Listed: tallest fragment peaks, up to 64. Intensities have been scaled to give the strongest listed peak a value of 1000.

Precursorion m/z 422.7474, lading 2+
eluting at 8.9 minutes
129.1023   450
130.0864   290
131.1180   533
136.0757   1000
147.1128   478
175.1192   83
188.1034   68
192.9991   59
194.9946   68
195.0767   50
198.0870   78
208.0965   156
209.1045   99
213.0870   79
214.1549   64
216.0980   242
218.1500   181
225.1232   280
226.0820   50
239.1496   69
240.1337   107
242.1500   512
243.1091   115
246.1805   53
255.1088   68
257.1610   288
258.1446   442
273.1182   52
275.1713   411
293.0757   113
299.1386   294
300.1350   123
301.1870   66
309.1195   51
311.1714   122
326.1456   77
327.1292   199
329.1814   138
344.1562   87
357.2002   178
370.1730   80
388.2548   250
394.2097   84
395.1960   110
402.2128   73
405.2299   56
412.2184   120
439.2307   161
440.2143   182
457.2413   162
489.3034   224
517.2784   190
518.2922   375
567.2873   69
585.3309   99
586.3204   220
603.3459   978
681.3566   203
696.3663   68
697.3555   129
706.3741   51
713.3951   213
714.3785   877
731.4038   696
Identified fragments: y1 (147.1128), y2 (275.1713), y3 (388.2548), y4 (489.3034), y5 (603.3459), y6 (731.4038), b2 (242.1500), b4 (457.2413), y1-H2O (129.1023), y1-NH3 (130.0864), y2-H2O (257.1610), y2-NH3 (258.1446), y5-H2O (585.3309), y5-NH3 (586.3204), y6-H2O (713.3951), y6-NH3 (714.3785), y6-H2O²⁺ (357.2002), b2-NH3 (225.1232), b4-H2O (439.2307), b4-NH3 (440.2143), b6-NH3 (681.3566), a2 (214.1549), int(NT-CO) (188.1034), int(NT-H2O) (198.0870), int(NT) (216.0980), int(QN) (243.1091), int(NTL-H2O) (311.1714), int(QNT-H2O) (326.1456), int(NTL) (329.1814), int(QNT) (344.1562)
Match: IQNTLQK 99%
Modified residues: none | Theoretical neutral mass: 843.4814 Da | Bonds covered: 6 of 6 | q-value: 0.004 | Source protein: Coagulation factor XI (F11, P03951) | Neutral mass: 843.480 Da

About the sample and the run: The sample is from Homo sapiens. Sample details: material: serum; clinical group: HLA-conferred type 1 diabetes risk; time: time of delivery. Digestion of the proteins employed trypsin. Instrument: Q Exactive HF; fragmentation: HCD.